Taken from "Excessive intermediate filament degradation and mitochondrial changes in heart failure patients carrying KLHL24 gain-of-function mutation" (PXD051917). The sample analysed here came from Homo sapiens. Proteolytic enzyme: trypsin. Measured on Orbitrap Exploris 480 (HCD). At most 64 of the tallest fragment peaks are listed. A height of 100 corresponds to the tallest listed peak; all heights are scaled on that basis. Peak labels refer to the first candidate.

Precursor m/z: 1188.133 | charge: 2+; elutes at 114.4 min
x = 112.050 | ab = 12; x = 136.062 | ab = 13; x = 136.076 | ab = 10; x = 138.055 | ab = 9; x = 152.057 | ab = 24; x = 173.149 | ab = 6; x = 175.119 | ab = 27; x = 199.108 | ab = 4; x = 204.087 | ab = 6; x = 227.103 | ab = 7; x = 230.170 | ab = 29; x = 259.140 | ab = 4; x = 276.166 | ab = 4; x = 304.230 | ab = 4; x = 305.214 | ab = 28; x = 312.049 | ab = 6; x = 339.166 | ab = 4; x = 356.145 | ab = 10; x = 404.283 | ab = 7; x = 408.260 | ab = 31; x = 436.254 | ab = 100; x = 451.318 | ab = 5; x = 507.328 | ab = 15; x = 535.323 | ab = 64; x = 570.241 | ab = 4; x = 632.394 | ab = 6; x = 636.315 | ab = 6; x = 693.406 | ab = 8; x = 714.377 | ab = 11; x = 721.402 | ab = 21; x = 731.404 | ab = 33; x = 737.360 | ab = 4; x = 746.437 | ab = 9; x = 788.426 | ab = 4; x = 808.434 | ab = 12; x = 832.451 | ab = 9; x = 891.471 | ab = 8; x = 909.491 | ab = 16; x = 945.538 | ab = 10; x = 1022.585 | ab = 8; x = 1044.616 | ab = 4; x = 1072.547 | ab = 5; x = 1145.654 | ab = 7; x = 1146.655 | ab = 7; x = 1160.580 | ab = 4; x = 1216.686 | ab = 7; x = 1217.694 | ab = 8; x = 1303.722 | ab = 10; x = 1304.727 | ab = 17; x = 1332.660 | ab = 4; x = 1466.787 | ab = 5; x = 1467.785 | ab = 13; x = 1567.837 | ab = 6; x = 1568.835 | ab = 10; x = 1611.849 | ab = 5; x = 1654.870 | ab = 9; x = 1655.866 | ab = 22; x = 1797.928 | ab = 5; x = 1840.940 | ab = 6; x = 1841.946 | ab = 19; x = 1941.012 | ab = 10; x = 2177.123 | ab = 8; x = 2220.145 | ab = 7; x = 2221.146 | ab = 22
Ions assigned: 175.119 is y1, 276.166 is y2, 731.404 is y7, 832.451 is y8, 945.538 is y9, 1044.616 is y10, 1145.654 is y11, 1216.686 is y12, 1303.722 is y13, 1466.787 is y14, 1567.837 is y15, 1654.870 is y16, 1840.940 is y17, 436.254 is b1, 535.323 is b2, 721.402 is b3, 808.434 is b4, 909.491 is b5, 1072.547 is b6, 259.140 is y2-NH3, 714.377 is y7-NH3, 891.471 is b5-H2O, 408.260 is a1, 507.328 is a2, 693.406 is a3, 199.108 is int. TP, 136.076 is Y immonium, 305.214 is whole tag, 1146.655 is y11 M+1, 1217.694 is y12 M+1, 1568.835 is y15 M+1
Matches:
1. [TMTpro]-MVWSTYSATVLTPGTTVTR (secure)
Mods: a TMTpro tag on the N-terminus | Molecular formula: C100[13C]7H172N24[15N]2O32S | Monoisotopic mass: 2374.2527 Da | Share of listed intensity explained: 61% | Bonds covered: 14 of 18 | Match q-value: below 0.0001 | Protein match: Titin (TTN, Q8WZ42) | Residues: 19268-19286